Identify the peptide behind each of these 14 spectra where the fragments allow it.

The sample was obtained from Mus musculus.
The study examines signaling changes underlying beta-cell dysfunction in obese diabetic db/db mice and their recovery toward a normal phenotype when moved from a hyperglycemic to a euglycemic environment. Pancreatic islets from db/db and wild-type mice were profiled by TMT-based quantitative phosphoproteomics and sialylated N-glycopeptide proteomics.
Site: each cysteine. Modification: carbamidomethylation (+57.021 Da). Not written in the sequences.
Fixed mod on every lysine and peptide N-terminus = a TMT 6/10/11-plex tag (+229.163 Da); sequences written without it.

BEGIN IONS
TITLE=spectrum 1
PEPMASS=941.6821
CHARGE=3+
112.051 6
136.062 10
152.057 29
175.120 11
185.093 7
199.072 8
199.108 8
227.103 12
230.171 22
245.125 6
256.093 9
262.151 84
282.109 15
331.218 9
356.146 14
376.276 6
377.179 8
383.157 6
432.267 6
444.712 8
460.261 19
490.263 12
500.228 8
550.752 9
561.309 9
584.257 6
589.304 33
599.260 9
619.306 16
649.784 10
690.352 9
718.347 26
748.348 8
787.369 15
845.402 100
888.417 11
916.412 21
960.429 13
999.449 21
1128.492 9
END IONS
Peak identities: 175.120 [y1 +R], 262.151 [y2 +S], 377.179 [y3 +D], 490.263 [y4 +L], 619.306 [y5 +E], 748.348 [y6 +E], 845.402 [y7 +P], 960.429 [y8 +D], 331.218 [b1 +T], 460.261 [b2 +E], 589.304 [b3 +E], 718.347 [b4 +E], 245.125 [y2-NH3], 787.369 [b5-H3PO4], 916.412 [b6-H3PO4], 432.267 [a2], 561.309 [a3], 690.352 [a4], 199.108 [internal PE-CO], 227.103 [internal PE], 356.146 [internal PEE], 584.257 [internal PEELD], 230.171 [cleaved tag]
First choice: TEEES(ph)ETES(ph)EGS(ph)VDPEELDSR
How sure: likely
Other candidates: TEEES(ph)ET(ph)ESEGS(ph)VDPEELDSR [long shot]; TEEESET(ph)ES(ph)EGS(ph)VDPEELDSR [long shot]; TEEES(ph)ET(ph)ES(ph)EGSVDPEELDSR [long shot]
Source protein: Translation initiation factor eIF2B subunit epsilon (Eif2b5, Q8CHW4)
Species: Mus musculus

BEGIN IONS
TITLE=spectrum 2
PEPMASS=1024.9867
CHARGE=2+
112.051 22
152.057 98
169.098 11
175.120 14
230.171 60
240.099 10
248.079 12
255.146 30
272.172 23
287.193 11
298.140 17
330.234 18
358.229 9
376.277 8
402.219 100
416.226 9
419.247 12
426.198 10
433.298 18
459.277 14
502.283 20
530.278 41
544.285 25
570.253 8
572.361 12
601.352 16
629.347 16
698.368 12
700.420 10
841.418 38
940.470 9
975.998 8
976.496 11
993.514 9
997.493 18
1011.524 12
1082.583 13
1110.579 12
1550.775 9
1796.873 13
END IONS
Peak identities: 175.120 [y1 +R], 272.172 [y2 +P], 416.226 [y4 +GS], 544.285 [y5 +Q], 841.418 [y8 +PAE], 1011.524 [y10 +GL], 287.193 [b1 +G], 402.219 [b2 +D], 530.278 [b3 +Q], 629.347 [b4 +V], 255.146 [y2-NH3], 993.514 [y10-H2O], 698.368 [b5-H3PO4], 940.470 [b7-H3PO4], 997.493 [b8-H3PO4], 1110.579 [b9-H3PO4], 502.283 [a3], 601.352 [a4], 975.998 [parent-H3PO4++], 169.098 [internal PA], 298.140 [internal PAE], 426.198 [internal PAEQ], 570.253 [internal PAEQGS], 230.171 [cleaved tag], 976.496 [parent-H3PO4++ isotope]
First choice: GDQVS(ph)QNGLPAEQGSPR
How sure: near certain
Other candidates: none
Error: +3.0 ppm
Source protein: Spectrin beta chain, non-erythrocytic 1 (Sptbn1, Q62261)
Species: Mus musculus

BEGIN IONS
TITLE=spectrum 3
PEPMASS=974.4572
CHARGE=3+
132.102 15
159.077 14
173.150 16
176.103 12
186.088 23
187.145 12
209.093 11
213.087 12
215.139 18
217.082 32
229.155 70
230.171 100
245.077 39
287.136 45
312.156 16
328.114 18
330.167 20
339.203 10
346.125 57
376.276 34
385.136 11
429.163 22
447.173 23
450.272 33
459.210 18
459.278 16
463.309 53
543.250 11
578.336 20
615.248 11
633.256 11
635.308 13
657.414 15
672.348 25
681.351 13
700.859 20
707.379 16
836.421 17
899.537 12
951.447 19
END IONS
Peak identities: no ion series assigned
First choice: unknown

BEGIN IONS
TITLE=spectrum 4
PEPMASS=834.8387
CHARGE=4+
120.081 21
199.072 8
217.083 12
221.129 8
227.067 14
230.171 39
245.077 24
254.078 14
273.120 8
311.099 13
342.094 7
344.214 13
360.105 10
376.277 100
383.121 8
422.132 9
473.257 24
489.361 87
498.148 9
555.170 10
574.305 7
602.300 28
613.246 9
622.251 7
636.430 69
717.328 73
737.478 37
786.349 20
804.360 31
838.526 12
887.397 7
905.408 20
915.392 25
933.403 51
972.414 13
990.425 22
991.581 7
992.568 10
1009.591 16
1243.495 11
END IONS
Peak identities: 376.277 [y1 +K], 489.361 [y2 +L], 636.430 [y3 +F], 737.478 [y4 +T], 838.526 [y5 +T], 1009.591 [y7 +GN], 344.214 [b1 +N], 473.257 [b2 +E], 602.300 [b3 +E], 717.328 [b4 +D], 804.360 [b5 +S], 933.403 [b6 +E], 990.425 [b7 +G], 991.581 [y7-H2O], 992.568 [y7-NH3], 786.349 [b5-H2O], 915.392 [b6-H2O], 972.414 [b7-H2O], 574.305 [a3], 905.408 [a6], 199.072 [internal SE-H2O], 217.083 [internal SE], 227.067 [internal ED-H2O], 245.077 [internal ED], 273.120 [internal GNT], 342.094 [internal DED-H2O], 360.105 [internal DED], 120.081 [Imm-F], 230.171 [cleaved tag]
First choice: NEEDSEGS(ph)S(ph)DEDEDEDGVGNTTFLK
How sure: near certain
Other candidates: none
Error: +2.6 ppm
Source protein: Eukaryotic translation initiation factor 3 subunit C (Eif3c, Q8R1B4)
Species: Mus musculus

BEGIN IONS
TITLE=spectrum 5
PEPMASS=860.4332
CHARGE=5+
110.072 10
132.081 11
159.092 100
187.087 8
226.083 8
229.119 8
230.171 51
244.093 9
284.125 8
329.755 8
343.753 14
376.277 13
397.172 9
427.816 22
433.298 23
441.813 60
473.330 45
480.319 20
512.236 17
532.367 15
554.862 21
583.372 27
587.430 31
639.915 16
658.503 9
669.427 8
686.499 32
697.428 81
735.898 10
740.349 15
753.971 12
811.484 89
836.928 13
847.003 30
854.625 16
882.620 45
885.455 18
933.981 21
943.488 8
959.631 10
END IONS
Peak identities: no ion series assigned
First choice: no reliable match

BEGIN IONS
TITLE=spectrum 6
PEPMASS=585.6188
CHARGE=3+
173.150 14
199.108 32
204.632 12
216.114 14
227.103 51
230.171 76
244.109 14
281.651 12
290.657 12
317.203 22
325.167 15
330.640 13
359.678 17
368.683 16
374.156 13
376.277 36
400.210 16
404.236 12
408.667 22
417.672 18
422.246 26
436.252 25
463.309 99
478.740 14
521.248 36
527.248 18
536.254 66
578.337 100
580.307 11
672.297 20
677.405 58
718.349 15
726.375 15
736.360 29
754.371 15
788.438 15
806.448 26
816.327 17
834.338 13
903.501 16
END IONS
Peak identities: 376.277 [y1 +K], 463.309 [y2 +S], 578.337 [y3 +D], 677.405 [y4 +V], 806.448 [y5 +E], 903.501 [y6 +P], 317.203 [b1 +S], 788.438 [y5-H2O], 436.252 [b2-H2O], 580.307 [b4-H3PO4], 290.657 [b4-H3PO4++], 330.640 [b4-H2O++], 374.156 [b5-H2O++], 754.371 [b6-H3PO4], 834.338 [b6-H2O], 417.672 [b6-H2O++], 199.108 [internal PE-CO], 227.103 [internal PE], 230.171 [cleaved tag]
First choice: SHS(ph)GSSPEVDSK
How sure: likely
Other candidates: SHSGSS(ph)PEVDSK [long shot]; S(ph)HSGSSPEVDSK [long shot]; SHSGS(ph)SPEVDSK [long shot]
Source protein: Serine/arginine repetitive matrix protein 2 (Srrm2, Q8BTI8)
Species: Mus musculus

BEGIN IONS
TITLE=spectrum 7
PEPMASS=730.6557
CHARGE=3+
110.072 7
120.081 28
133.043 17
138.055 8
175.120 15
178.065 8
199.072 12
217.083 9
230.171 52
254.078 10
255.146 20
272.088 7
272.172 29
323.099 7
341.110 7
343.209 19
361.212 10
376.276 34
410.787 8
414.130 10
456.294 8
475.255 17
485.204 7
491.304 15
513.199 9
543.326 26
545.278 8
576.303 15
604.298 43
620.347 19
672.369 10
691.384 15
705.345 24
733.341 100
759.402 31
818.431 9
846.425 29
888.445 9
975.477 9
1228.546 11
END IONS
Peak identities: 175.120 [y1 +R], 272.172 [y2 +P], 343.209 [y3 +A], 456.294 [y4 +L], 543.326 [y5 +S], 672.369 [y6 +E], 759.402 [y7 +S], 888.445 [y8 +E], 975.477 [y9 +S], 361.212 [b1 +M], 475.255 [b2 +N], 604.298 [b3 +E], 733.341 [b4 +E], 846.425 [b5 +I], 255.146 [y2-NH3], 576.303 [a3], 705.345 [a4], 818.431 [a5], 199.072 [internal SE-H2O], 217.083 [internal SE], 230.171 [cleaved tag]
First choice: MNEEISS(ph)DSESESLAPR
How sure: toss-up
Other candidates: MNEEIS(ph)SDSESESLAPR [toss-up]
Source protein: U3 small nucleolar RNA-interacting protein 2 (Rrp9, Q91WM3)
Species: Mus musculus

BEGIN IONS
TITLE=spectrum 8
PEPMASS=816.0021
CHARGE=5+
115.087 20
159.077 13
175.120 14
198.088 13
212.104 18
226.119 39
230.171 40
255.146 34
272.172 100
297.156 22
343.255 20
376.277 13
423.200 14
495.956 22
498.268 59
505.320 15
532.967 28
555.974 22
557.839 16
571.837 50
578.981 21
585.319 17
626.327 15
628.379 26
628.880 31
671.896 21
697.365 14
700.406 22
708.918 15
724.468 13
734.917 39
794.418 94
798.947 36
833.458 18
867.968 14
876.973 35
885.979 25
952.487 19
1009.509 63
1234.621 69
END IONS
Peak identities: no ion series assigned
First choice: no peptide assigned

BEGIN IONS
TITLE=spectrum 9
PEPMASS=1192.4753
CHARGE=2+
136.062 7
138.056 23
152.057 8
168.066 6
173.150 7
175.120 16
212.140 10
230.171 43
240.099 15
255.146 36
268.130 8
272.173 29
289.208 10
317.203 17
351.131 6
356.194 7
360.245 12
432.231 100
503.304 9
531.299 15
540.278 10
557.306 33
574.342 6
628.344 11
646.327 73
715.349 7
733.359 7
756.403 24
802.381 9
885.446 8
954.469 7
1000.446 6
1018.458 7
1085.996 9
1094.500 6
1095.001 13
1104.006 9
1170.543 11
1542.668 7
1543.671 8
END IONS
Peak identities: 175.120 [y1 +R], 272.173 [y2 +P], 557.306 [y5 +PST], 628.344 [y6 +A], 756.403 [y8 +GA], 885.446 [y9 +E], 317.203 [b1 +S], 432.231 [b2 +D], 531.299 [b3 +V], 646.327 [b4 +D], 733.359 [b5 +S], 255.146 [y2-NH3], 356.194 [y3-NH3], 540.278 [y5-NH3], 954.469 [y10-H3PO4], 1170.543 [y12-H3PO4], 715.349 [b5-H2O], 802.381 [b6-H3PO4], 1018.458 [b8-H3PO4], 289.208 [a1], 503.304 [a3], 230.171 [cleaved tag]
First choice: SDVDSS(ph)SESES(ph)EGAAPSTPR
How sure: toss-up
Other candidates: SDVDSSS(ph)ESES(ph)EGAAPSTPR [long shot]; SDVDSS(ph)SES(ph)ESEGAAPSTPR [long shot]
Source protein: Treacle protein (Tcof1, O08784)
Species: Mus musculus

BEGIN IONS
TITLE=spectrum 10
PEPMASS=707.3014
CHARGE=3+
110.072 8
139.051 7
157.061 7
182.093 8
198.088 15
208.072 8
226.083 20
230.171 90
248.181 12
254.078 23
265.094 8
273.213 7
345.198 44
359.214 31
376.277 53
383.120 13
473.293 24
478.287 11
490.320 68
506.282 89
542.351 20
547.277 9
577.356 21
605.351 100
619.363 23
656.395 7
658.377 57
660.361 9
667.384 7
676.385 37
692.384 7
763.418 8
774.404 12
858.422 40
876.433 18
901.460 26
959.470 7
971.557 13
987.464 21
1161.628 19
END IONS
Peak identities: 376.277 [y1 +K], 490.320 [y2 +N], 619.363 [y3 +E], 676.385 [y4 +G], 763.418 [y5 +S], 359.214 [b1 +E], 506.282 [b2 +F], 605.351 [b3 +V], 692.384 [b4 +S], 473.293 [y2-NH3], 658.377 [y4-H2O], 876.433 [b6-H3PO4], 478.287 [a2], 577.356 [a3], 230.171 [cleaved tag]
First choice: EFVSS(ph)DES(ph)SSGENK
How sure: toss-up
Other candidates: EFVSS(ph)DESS(ph)SGENK [long shot]; EFVSSDES(ph)S(ph)SGENK [long shot]
Source protein: FACT complex subunit SSRP1 (Ssrp1, Q08943)
Species: Mus musculus

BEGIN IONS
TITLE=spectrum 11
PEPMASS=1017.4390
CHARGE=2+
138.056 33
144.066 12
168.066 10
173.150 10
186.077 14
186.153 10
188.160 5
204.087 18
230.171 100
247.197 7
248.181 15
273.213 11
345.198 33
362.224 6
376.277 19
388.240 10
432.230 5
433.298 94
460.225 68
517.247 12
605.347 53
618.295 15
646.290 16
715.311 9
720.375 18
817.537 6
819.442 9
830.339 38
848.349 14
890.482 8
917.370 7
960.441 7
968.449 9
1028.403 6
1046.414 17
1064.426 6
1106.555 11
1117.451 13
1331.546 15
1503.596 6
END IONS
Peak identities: 376.277 [y1 +K], 433.298 [y2 +G], 605.347 [y4 +GD], 720.375 [y5 +D], 819.442 [y6 +V], 890.482 [y7 +A], 1106.555 [y9 +SQ(deam)], 345.198 [b1 +D], 460.225 [b2 +D], 517.247 [b3 +G], 646.290 [b4 +Q(deam)], 715.311 [b5-H3PO4], 830.339 [b6-H3PO4], 917.370 [b7-H3PO4], 1046.414 [b8-H3PO4], 1117.451 [b9-H3PO4], 1331.546 [b11-H3PO4], 1503.596 [b13-H3PO4], 432.230 [a2], 618.295 [a4], 968.449 [parent-H3PO4++], 230.171 [cleaved tag]
First choice: DDGQ(deam)S(ph)DSQ(deam)AVDGDGK
How sure: likely
Other candidates: DDGQ(deam)SDS(ph)Q(deam)AVDGDGK [long shot]
Source protein: Chromogranin-A (Chga, P26339)
Species: Mus musculus

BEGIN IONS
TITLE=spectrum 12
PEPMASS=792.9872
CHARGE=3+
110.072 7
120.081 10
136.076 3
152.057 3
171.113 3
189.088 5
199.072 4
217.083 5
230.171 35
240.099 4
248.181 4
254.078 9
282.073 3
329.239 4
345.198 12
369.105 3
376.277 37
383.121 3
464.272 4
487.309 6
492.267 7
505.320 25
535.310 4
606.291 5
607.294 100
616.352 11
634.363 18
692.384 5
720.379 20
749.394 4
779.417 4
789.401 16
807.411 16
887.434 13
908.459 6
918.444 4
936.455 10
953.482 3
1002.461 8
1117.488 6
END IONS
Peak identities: no ion series assigned
First choice: none found

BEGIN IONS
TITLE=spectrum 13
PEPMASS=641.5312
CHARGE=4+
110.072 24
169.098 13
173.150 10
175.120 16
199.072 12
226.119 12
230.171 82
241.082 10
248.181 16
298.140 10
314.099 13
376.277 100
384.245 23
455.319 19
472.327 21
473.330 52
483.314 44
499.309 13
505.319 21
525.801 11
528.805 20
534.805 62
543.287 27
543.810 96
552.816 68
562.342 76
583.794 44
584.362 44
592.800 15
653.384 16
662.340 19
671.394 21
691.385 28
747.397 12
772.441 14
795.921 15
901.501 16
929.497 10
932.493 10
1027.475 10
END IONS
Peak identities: 376.277 [y1 +K], 505.319 [y2 +E], 562.342 [y3 +G], 691.385 [y4 +E], 384.245 [b2 +PG], 483.314 [b3 +V], 584.362 [b4 +T], 671.394 [b5 +S], 772.441 [b6 +T], 653.384 [b5-H2O], 455.319 [a3], 230.171 [cleaved tag]
First choice: PGVTSTS(ph)DSEDEDDQEGEK
How sure: toss-up
Other candidates: PGVTSTSDS(ph)EDEDDQEGEK [toss-up]
Source protein: PC4 and SFRS1-interacting protein (Psip1, Q99JF8)
Species: Mus musculus

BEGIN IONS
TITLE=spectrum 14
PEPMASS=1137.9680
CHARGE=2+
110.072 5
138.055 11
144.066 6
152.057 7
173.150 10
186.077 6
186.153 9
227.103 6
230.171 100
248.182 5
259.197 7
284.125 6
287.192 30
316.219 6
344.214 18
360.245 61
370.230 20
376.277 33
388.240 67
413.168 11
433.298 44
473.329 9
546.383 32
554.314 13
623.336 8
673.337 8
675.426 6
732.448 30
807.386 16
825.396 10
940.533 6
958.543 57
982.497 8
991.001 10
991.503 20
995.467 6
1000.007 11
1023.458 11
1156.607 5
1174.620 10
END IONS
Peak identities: 376.277 [y1 +K], 433.298 [y2 +G], 546.383 [y3 +L], 675.426 [y4 +E], 732.448 [y5 +G], 958.543 [y7 +PE], 1174.620 [y9 +SE], 287.192 [b1 +G], 388.240 [b2 +T], 940.533 [y7-H2O], 1156.607 [y9-H2O], 370.230 [b2-H2O], 554.314 [b4-H3PO4], 259.197 [a1], 360.245 [a2], 227.103 [internal EP], 284.125 [internal PEG], 413.168 [internal EPEG], 230.171 [cleaved tag]
First choice: GTPS(ph)S(ph)S(ph)DSEPEGELGK
How sure: toss-up
Other candidates: GTPS(ph)S(ph)SDS(ph)EPEGELGK [long shot]; GTPS(ph)SS(ph)DS(ph)EPEGELGK [long shot]; GT(ph)PSS(ph)S(ph)DSEPEGELGK [long shot]
Source protein: Hepatoma-derived growth factor-related protein 2 (Hdgfl2, Q3UMU9)
Species: Mus musculus